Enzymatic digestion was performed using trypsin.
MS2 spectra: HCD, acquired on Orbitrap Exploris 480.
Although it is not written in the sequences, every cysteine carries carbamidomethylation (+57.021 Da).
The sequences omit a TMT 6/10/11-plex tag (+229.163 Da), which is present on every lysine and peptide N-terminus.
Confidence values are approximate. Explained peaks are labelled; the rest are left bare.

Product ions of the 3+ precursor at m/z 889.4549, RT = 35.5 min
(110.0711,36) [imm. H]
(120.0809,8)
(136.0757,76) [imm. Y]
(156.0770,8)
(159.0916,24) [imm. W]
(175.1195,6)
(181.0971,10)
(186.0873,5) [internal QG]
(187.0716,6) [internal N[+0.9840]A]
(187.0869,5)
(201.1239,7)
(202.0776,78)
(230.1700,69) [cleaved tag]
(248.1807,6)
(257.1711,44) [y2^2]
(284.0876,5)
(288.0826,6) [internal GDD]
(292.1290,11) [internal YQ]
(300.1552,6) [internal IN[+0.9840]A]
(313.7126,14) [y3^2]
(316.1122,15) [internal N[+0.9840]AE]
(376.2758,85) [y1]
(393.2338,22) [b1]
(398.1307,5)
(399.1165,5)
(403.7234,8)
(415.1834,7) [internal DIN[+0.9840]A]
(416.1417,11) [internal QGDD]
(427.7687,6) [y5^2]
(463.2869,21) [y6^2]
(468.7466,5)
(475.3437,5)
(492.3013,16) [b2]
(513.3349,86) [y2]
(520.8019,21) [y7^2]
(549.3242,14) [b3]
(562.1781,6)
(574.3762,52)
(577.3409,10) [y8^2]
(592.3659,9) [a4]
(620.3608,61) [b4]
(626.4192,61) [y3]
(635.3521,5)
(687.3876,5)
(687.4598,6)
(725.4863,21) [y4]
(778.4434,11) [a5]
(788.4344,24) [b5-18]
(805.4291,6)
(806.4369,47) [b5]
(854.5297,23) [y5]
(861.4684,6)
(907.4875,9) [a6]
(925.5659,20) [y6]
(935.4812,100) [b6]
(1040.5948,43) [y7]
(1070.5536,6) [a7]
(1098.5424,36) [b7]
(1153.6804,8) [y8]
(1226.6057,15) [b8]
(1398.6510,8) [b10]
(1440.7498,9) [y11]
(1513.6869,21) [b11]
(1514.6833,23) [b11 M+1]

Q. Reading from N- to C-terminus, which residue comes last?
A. Lysine, written K.

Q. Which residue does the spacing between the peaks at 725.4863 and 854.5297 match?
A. gap=129.0434; residue=glutamate (E); residue mass=129.0426

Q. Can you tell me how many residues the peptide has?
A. Number of residues: 19.

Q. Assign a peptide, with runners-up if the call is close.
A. YVGAWEYQGDDIN[+0.9840]AEVLHK
ID confidence: 99%